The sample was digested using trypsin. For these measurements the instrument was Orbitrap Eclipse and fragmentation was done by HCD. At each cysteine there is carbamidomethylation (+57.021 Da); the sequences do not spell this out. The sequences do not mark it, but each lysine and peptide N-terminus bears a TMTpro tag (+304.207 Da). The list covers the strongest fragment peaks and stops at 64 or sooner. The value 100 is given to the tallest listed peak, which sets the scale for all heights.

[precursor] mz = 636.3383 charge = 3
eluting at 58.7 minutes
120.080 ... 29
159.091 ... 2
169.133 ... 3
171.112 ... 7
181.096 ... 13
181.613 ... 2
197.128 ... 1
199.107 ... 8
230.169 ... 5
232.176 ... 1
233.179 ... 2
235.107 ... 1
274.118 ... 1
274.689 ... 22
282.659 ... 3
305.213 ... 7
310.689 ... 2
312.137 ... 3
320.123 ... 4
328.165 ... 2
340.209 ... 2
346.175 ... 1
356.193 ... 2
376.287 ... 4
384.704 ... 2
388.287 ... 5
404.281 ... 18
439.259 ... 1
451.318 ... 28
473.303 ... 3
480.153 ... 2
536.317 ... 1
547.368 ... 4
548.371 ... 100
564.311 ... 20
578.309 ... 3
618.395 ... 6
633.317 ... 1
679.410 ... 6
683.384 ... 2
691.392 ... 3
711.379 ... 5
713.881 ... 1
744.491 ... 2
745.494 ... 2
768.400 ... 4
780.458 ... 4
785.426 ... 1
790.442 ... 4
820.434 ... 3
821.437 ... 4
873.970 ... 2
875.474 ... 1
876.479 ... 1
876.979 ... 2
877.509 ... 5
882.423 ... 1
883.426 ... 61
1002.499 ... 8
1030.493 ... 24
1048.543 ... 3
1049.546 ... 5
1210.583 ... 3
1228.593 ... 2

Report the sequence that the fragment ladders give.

In neutral form, the 3+ precursor at m/z 636.3383 has a mass of 1905.993 Da.

The y series is read from the C-terminus and starts from water plus a proton (19.018):
y1 451.318: +432.300 = K(+304.21)
y2 548.371: +97.053 = P
y3 679.410: +131.039 = M
y4 780.458: +101.048 = T
y5 877.509: +97.051 = P
What remains between the final y ion and the whole peptide (MH+)? 1029.49 = an unassigned stretch

From a start of one proton (1.007), the b ions read from the N-terminal end:
b1 404.281: +403.274 = V with the terminal +304.21
b2 564.311: +160.030 = C(+57.02)
b3 711.379: +147.068 = F
b4 768.400: +57.021 = G
b5 883.426: +115.026 = D
b6 1030.493: +147.067 = F
b8 1228.593: +198.100 = tentatively P + T, order unknown
From the final b ion to the whole peptide (MH+ minus water): 660.40 = an unassigned stretch

The matching peptide is VCFGDFPTMPK; 1905.998 Da is its calculated mass.

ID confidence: 0.99
Peak assignments: {"Imm-F": 120.08, "int. PT-CO": 171.11, "int. PT-H2O": 181.10, "int. PT": 199.11, "y2++": 274.69, "intact tag": 305.21, "int. FGD": 320.12, "int. FPT-H2O": 328.17, "y3++": 340.21, "int. FPT": 346.18, "a1+": 376.29, "b1+": 404.28, "y5++": 439.26, "y1+": 451.32, "int. CFGD": 480.15, "a2+": 536.32, "y2+": 548.37, "b2+": 564.31, "y3+": 679.41, "a3+": 683.38, "b3+": 711.38, "b4+": 768.40, "y4+": 780.46, "y5+": 877.51, "b5+": 883.43, "a6+": 1002.50, "b6+": 1030.49, "b8-H2O+": 1210.58, "b8+": 1228.59}